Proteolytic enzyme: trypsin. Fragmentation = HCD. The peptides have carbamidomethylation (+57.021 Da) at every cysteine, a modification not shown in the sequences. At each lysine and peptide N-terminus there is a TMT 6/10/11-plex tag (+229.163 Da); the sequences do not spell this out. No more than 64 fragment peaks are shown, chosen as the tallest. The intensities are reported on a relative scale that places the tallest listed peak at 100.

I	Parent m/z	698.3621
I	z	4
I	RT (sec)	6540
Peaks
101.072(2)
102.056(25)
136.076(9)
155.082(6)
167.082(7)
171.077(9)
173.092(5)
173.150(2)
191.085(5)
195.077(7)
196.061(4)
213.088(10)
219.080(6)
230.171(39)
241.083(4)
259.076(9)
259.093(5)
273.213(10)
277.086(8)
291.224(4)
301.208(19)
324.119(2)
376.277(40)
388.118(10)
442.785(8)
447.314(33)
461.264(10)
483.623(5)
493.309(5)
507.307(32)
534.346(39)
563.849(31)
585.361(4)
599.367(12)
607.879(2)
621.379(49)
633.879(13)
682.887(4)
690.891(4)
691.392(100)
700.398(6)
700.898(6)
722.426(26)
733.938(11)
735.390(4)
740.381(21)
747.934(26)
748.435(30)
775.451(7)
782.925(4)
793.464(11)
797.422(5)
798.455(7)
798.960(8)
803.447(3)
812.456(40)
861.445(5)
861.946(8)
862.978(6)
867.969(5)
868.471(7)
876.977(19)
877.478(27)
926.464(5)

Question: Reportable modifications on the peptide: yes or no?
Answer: The answer is yes: phosphorylation on S8 and oxidation on M13.

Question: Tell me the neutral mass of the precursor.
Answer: It is 2789.419 Da, since (m/z − 1.00728) × 4 gives that value.

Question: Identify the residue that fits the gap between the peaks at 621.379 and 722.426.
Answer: The residue mass of threonine (T) is 101.048, which matches the gap of 101.047.

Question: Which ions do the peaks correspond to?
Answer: 376.277 is y1+ +K, 447.314 is y2+ +A, 534.346 is y3+ +S, 621.379 is y4+ +S, 722.426 is y5+ +T, 793.464 is y6+ +A, 301.208 is b1+ +A, 442.785 is b4++ +PKE, 507.307 is b5++ +E, 563.849 is b6++ +L, 599.367 is b7++ +A, 740.381 is b9++ +S(+79.97)D, 861.445 is b11++ +LE, 775.451 is y6-H2O+, 633.879 is b8-H3PO4++, 691.392 is b9-H3PO4++, 747.934 is b10-H3PO4++, 812.456 is b11-H3PO4++, 876.977 is b12-H3PO4++, 273.213 is a1+, 155.082 is AT-H2O internal, 173.092 is AT internal, 191.085 is M(+15.99)A-CO internal, 219.080 is M(+15.99)A internal, 241.083 is EE-H2O internal, 259.076 is EM(+15.99)-H2O internal, 259.093 is EE internal, 277.086 is EM(+15.99) internal, 102.056 is Imm-E, 230.171 is tag ion, 748.435 is b10-H3PO4++ M+1, 861.946 is b11++ M+1, 877.478 is b12-H3PO4++ M+1

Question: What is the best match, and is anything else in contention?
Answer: APKEELAS(+79.97)DLEEM(+15.99)ATSSAK
Match confidence: very high

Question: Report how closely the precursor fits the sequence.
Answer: Taking 698.3576 as the calculated m/z, the error equals +6.4 ppm.